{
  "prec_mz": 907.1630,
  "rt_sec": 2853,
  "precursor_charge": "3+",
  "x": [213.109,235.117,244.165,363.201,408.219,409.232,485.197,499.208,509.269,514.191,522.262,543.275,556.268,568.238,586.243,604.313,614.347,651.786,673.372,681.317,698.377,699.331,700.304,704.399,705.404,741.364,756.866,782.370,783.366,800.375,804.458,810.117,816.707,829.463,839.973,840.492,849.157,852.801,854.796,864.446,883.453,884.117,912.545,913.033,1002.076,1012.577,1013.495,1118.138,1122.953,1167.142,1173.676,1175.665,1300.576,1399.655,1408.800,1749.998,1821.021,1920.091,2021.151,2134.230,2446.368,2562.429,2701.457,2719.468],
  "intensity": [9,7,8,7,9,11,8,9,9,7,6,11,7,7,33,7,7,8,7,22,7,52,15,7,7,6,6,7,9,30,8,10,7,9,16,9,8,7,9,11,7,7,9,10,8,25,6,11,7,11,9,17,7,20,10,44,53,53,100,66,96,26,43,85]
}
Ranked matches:
- ASDPNTLTVAATAVPHAEVLEFIKPK 90%
Modifications: none | Theoretical neutral mass: 2718.4592 Da | Backbone bonds with an ion: 11 of 25 | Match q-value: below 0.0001 | Species: Caulobacter vibrioides | Measured neutral mass: 2718.467 Da | Stretches of unproven order: A1-D3, P4-N5, T12-V14, P15-H16, A17-K24, P25-K26
Fragment annotation:
internal PH 235.117
y2 244.165
b5 485.197
b6-H2O 568.238
b6 586.243
b7-H2O 681.317
b7 699.331
y12++ 704.399
b8-H2O 782.370
b8 800.375
y15++ 839.973
y19-H2O++ 1002.076
y21++ 1118.138
y10 1173.676
y16 1749.998
y17 1821.021
y18 1920.091
y19 2021.151
y20 2134.230
y23 2446.368
parent 2719.468

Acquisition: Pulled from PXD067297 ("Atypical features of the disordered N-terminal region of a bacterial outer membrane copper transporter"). Sample source (organism): Caulobacter vibrioides NA1000. Protease used: trypsin. Acquisition was done on timsTOF Pro.